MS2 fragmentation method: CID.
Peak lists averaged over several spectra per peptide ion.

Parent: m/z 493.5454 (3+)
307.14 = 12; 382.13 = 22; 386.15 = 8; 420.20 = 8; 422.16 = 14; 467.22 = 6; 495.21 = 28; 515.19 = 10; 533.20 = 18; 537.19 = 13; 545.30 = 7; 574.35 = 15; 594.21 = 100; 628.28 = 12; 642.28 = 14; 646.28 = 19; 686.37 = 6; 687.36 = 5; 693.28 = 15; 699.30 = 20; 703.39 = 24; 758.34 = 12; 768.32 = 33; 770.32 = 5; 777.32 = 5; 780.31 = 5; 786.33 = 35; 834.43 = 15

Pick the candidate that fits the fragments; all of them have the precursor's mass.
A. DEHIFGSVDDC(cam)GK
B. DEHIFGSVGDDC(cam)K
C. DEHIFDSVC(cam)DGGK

The answer is DEHIFGSVGDDC(cam)K, option B. How many b and y ions match? 8 for A, 11 for B and 3 for C.

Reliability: 99%
Peaks accounted for: 307.14 y2, 382.13 b3, 422.16 y3, 467.22 a4, 495.21 b4, 537.19 y4, 594.21 y5, 642.28 b5, 693.28 y6, 699.30 b6, 758.34 a7, 768.32 b7-H2O, 780.31 y7, 786.33 b7